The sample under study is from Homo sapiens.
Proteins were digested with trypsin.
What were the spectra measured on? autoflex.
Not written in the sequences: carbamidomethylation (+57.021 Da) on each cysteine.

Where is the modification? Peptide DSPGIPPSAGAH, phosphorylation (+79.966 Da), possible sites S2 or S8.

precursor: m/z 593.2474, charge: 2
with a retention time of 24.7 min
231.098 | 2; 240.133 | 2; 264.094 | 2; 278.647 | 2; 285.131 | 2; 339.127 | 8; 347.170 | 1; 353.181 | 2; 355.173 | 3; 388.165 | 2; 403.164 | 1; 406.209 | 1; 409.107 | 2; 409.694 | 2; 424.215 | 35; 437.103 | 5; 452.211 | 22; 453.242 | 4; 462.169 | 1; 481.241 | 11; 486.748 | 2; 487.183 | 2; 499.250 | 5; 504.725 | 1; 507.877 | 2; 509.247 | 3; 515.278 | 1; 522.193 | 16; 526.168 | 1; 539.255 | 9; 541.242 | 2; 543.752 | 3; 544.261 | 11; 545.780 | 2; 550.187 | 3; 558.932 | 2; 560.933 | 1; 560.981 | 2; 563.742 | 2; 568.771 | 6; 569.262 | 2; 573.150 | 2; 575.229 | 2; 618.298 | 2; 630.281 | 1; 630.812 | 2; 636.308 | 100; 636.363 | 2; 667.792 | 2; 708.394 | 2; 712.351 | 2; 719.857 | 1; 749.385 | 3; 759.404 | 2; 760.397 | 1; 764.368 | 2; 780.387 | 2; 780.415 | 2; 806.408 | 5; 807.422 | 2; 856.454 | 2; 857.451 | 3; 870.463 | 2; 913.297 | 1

When tested against y6 at 539.255, y7 at 636.308 and y9 at 806.408, the placement at S2 holds and the placement at S8 does not. DS[Phospho]PGIPPSAGAH, with S2 as the site.

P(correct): 0.99
Peaks accounted for:
  339.127 b4-H3PO4
  353.181 int PPSA
  355.173 y4
  409.107 a4
  437.103 b4
  452.211 b5-H3PO4
  486.748 y11-H3PO4++
  522.193 a5
  539.255 y6
  544.261 prec-H3PO4++
  550.187 b5
  618.298 y7-H2O
  636.308 y7
  749.385 y8
  806.408 y9